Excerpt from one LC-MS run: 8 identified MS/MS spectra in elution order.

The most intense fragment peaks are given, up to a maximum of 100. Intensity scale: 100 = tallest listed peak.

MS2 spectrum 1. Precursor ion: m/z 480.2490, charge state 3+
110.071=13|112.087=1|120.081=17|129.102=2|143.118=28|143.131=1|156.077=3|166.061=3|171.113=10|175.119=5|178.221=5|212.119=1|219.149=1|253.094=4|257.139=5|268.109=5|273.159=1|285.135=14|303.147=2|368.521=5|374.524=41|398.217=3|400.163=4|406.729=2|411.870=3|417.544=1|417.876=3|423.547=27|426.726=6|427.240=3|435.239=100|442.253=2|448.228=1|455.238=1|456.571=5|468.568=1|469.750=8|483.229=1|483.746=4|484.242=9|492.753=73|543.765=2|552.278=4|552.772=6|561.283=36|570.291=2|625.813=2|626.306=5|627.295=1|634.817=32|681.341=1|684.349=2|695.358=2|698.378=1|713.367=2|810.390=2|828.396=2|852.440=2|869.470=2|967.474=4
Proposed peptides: {"AVFHDGPQQQRR": "almost certain"}
Taxon: Hordeum vulgare; Measured neutral mass: 1437.725 Da
Marked peaks:
110.071	immonium H
112.087	immonium R-NH3
120.081	immonium F
143.118	a2
171.113	b2
175.119	y1
253.094	int. HD
257.139	int. FH-CO
285.135	int. FH
374.524	y9+++
398.217	y6-NH3++
400.163	int. FHD
406.729	y6++
423.547	y10+++
426.726	y7-NH3++
435.239	y7++
442.253	y3-NH3
455.238	b4
456.571	y11+++
483.746	y8-H2O++
484.242	y8-NH3++
492.753	y8++
552.278	y9-H2O++
552.772	y9-NH3++
561.283	y9++
625.813	y10-H2O++
626.306	y10-NH3++
627.295	b6
634.817	y10++
684.349	y11++
698.378	y5-NH3
852.440	y7-NH3
869.470	y7
967.474	y8-NH3

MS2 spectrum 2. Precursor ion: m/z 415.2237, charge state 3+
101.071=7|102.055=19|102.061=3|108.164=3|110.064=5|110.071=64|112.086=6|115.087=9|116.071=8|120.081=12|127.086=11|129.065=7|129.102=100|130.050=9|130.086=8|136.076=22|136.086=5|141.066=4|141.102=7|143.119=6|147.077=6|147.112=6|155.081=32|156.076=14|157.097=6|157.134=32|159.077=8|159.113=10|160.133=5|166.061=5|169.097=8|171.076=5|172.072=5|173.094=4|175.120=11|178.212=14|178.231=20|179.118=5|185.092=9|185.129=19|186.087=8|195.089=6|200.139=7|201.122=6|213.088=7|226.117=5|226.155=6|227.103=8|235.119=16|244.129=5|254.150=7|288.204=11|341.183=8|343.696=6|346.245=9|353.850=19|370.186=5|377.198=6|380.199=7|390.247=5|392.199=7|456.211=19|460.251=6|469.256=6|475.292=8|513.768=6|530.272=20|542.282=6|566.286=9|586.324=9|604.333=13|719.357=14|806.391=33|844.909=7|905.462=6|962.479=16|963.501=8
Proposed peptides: {"IAPGVSDEEAKK": "almost certain"}
Taxon: Hordeum vulgare; Measured neutral mass: 1242.649 Da
Marked peaks:
102.055	immonium E
129.102	y1-H2O
130.086	y1-NH3
147.112	y1
157.134	a2
185.129	b2
226.117	int. APG
244.129	int. GVS
254.150	int. PGV
341.183	int. PGVS
346.245	y3
353.850	y10+++
456.211	int. PGVSD
475.292	y4
530.272	y10++
586.324	y5-H2O
604.333	y5
719.357	y6
806.391	y7
905.462	y8
962.479	y9

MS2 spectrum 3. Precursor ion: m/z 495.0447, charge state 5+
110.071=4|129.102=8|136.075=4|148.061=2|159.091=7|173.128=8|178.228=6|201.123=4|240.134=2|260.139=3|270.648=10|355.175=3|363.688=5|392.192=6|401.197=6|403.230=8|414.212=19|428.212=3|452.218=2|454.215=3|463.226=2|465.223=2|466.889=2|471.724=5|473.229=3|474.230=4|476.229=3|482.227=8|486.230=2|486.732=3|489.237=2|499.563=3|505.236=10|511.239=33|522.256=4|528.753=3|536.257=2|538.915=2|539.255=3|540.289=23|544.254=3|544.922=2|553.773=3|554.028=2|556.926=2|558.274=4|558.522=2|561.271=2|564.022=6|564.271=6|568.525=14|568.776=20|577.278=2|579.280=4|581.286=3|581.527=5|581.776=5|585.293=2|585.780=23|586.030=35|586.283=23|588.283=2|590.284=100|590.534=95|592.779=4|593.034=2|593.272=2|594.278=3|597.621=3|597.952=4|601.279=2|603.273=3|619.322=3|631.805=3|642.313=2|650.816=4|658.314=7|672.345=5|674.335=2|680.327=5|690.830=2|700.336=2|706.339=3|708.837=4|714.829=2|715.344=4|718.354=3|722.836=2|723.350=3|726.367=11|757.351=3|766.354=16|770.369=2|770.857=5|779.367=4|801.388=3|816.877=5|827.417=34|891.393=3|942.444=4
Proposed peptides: {"ISGERNKEQEEKTDTWHRVE": "almost certain"}
Measured neutral mass: 2470.187 Da
Marked peaks:
110.071	immonium H
148.061	y1
159.091	immonium W
173.128	a2
201.123	b2
240.134	b3-H2O
270.648	y4++
355.175	y5-NH3++
363.688	y5++
403.230	y3
414.212	y6++
471.724	y7++
540.289	y4
577.278	b10-H2O++
586.283	b10++
650.816	b11++
706.339	b12-NH3++
715.344	y11++
726.367	y5
770.369	y12-H2O++
770.857	y12-NH3++
779.367	y12++
827.417	y6
942.444	y7

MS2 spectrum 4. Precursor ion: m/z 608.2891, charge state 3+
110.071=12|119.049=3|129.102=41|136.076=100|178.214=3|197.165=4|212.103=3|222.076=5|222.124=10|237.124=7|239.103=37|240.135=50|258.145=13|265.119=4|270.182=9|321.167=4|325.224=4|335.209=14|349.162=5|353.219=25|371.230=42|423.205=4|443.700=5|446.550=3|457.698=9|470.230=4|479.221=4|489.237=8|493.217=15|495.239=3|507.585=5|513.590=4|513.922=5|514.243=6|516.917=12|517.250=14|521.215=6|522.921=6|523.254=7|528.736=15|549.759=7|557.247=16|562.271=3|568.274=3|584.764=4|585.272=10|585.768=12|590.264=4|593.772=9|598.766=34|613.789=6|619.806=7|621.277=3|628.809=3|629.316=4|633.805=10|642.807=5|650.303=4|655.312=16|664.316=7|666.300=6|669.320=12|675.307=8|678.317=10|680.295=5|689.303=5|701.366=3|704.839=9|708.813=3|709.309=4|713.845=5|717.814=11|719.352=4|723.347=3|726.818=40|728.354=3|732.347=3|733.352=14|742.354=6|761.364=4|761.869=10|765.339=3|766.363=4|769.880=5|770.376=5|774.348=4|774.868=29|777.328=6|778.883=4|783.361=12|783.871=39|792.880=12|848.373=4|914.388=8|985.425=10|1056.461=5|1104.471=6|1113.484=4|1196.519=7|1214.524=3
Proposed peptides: {"EKLPGGHGDQQHAAGTYG": "almost certain"}
Measured neutral mass: 1821.845 Da
Marked peaks:
110.071	immonium H
136.076	immonium Y
212.103	int. PGG
237.124	int. TY-CO
239.103	y2
240.135	b2-H2O
258.145	b2
265.119	int. TY
349.162	int. PGGH
353.219	b3-H2O
371.230	b3
633.805	b12-H2O++
642.807	b12++
669.320	b13-H2O++
701.366	b7-H2O
704.839	b14-H2O++
713.845	b14++
717.814	y15-H2O++
726.818	y15++
733.352	b15-H2O++
742.354	b15++
774.348	y16-H2O++
783.361	y16++
783.871	b16-H2O++
792.880	b16++
1104.471	y11

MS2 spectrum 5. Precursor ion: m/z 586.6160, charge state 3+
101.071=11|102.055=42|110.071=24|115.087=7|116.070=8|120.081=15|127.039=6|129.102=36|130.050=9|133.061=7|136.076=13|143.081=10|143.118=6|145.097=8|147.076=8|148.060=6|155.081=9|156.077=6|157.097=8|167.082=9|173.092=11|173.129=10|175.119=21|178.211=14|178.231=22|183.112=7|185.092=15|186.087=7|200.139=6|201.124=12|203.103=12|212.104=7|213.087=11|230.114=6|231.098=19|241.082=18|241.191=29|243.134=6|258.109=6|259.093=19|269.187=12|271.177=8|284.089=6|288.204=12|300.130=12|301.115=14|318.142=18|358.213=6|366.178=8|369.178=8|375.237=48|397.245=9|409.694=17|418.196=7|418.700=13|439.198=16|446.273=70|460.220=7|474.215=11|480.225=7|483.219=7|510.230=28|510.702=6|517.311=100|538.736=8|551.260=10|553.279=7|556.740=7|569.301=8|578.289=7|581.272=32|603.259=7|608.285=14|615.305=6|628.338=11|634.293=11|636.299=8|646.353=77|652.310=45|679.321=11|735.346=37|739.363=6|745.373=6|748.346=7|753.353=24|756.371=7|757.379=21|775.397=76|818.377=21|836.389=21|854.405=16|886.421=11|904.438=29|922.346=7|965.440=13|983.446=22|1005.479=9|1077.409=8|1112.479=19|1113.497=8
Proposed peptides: {"TAEHAAATTEEEAASLR": "almost certain"}
Taxon: Hordeum vulgare; Measured neutral mass: 1756.826 Da
Marked peaks:
102.055	immonium E
110.071	immonium H
115.087	int. AA-CO
143.081	int. AA
145.097	a2
155.081	b2-H2O
173.092	b2
173.129	int. SL-CO
175.119	y1
183.112	int. SL-H2O
185.092	int. TT-H2O
201.124	int. SL
203.103	int. TT
212.104	int. AAS-H2O
213.087	int. TE-H2O
230.114	int. AAS
231.098	int. TE
241.082	int. EE-H2O
259.093	int. EE
271.177	y2-NH3
288.204	y2
358.213	y3-NH3
375.237	y3
418.700	b9-H2O++
439.198	b4
446.273	y4
483.219	b10-H2O++
510.230	b5
517.311	y5
556.740	b11++
581.272	b6
628.338	y6-H2O
634.293	b7-H2O
646.353	y6
652.310	b7
735.346	b8-H2O
753.353	b8
757.379	y7-H2O
775.397	y7
836.389	b9-H2O
854.405	b9
886.421	y8-H2O
904.438	y8
965.440	b10-H2O
983.446	b10
1005.479	y9
1112.479	b11

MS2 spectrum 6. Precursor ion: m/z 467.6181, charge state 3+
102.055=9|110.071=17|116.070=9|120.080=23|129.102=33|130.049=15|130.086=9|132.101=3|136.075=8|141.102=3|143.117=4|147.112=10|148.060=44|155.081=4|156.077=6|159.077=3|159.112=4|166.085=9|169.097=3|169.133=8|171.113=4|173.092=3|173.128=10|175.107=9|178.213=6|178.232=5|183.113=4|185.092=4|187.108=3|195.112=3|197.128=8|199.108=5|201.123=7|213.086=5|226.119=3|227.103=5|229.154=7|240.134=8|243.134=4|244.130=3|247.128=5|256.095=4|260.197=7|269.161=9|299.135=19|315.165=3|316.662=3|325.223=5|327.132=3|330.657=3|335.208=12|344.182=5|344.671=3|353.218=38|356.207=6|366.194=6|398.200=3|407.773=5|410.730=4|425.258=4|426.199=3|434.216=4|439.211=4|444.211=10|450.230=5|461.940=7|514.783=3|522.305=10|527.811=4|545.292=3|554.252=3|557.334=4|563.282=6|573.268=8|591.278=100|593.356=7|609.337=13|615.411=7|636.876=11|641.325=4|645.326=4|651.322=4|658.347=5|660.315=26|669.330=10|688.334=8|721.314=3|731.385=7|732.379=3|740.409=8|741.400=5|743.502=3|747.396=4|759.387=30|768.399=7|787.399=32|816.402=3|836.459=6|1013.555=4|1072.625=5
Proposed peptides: {"KSIEEAKEIILK": "highly likely"}
Measured neutral mass: 1399.832 Da
Marked peaks:
102.055	immonium E
129.102	y1-H2O
130.086	y1-NH3
147.112	y1
199.108	b2-NH3
260.197	y2
407.773	y7++
461.940	p-NH3+++
514.783	b9++
527.811	y9-H2O++
593.356	y10++
615.411	y5
636.876	y11++
641.325	b6-NH3
658.347	b6
743.502	y6
1072.625	y9

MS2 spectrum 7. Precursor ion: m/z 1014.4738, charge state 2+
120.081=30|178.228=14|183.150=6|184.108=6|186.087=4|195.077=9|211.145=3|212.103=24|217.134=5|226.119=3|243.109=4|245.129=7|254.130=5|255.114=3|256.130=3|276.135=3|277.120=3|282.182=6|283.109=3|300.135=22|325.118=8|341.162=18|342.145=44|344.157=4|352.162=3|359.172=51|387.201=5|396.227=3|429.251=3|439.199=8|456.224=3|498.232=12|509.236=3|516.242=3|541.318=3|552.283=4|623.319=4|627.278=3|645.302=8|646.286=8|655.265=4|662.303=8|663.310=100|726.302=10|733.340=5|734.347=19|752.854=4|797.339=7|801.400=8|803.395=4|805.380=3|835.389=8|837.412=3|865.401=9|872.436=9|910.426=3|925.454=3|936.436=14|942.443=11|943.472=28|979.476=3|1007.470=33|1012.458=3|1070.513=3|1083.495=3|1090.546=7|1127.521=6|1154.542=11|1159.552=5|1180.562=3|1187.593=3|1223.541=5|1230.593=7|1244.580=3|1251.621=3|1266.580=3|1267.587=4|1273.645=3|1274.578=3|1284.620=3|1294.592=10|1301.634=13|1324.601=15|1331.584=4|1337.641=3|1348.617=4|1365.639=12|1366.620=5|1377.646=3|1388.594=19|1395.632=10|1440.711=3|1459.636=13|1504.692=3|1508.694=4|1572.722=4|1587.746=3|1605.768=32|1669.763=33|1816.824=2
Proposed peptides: {"NPFPLAGGM[+15.9949]GGAHAAPGTGGQF": "almost certain"}
Measured neutral mass: 2026.933 Da
Marked peaks:
120.081	immonium F
183.150	int. PL-CO
184.108	a2
186.087	int. GQ
195.077	b2-NH3
211.145	int. PL
212.103	b2
217.134	int. PF-CO
226.119	int. APG
243.109	int. GGQ
245.129	int. PF
256.130	int. PGT
276.135	y2-H2O
277.120	y2-NH3
282.182	int. PLA
341.162	b3-H2O
342.145	b3-NH3
344.157	int. TGGQ
359.172	b3
396.227	int. PLAGG
429.251	int. FPLA
439.199	b4-NH3
456.224	b4
498.232	y11-H2O++
509.236	y5
552.283	b5-NH3
623.319	b6-NH3
645.302	y7-H2O
646.286	y7-NH3
663.310	y7
734.347	y8
803.395	y19-CH4SO++
805.380	y9
835.389	y19++
942.443	y10
1070.513	y12
1127.521	y13
1267.587	y15-CH4SO
1294.592	b14
1301.634	b15-CH4SO
1324.601	y16-CH4SO
1331.584	y15
1337.641	a15
1348.617	b15-NH3
1365.639	b15
1388.594	y16
1395.632	y17-CH4SO
1459.636	y17
1572.722	y18
1605.768	y19-CH4SO
1669.763	y19
1816.824	y20

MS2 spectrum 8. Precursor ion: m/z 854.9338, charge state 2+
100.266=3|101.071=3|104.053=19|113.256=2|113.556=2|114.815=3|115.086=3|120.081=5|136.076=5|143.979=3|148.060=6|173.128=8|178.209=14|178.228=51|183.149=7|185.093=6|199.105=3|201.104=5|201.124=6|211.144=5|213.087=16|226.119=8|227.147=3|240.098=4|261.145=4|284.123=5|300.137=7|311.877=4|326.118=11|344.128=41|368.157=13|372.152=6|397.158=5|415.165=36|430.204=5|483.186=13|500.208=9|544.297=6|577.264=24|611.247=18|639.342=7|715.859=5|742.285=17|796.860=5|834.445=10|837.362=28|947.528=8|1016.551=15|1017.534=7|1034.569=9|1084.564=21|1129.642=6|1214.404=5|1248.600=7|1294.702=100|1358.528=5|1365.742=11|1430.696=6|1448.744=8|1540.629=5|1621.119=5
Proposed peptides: {"DPMAPLPRSGPEISIE": "highly likely"}
Measured neutral mass: 1707.853 Da
Marked peaks:
104.053	immonium M
148.060	y1
173.128	int. IS-CO
183.149	int. PL-CO
185.093	a2
201.124	int. IS
211.144	int. PL
213.087	b2
261.145	y2
284.123	int. GPE
300.137	int. PMA
326.118	b3-H2O
344.128	b3
397.158	b4-H2O
415.165	b4
639.342	y12-NH3++
715.859	b14-H2O++
1084.564	y10
1248.600	b12
1294.702	y12
1365.742	y13

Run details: Organisms in this study: Hordeum vulgare subsp. vulgare and Komagataella phaffii. Barley, malt, wort and beer extracts buffer-exchanged (10 kDa), incubated with r-HvEPB or water (42 °C, 24 h), heat-inactivated; <10 kDa peptidome permeate collected, dried; LC-MS/MS on Orbitrap Fusion Lumos. The workflow contained no protease digestion step. Tandem mass spectra were obtained on Orbitrap Fusion Lumos by means of HCD fragmentation.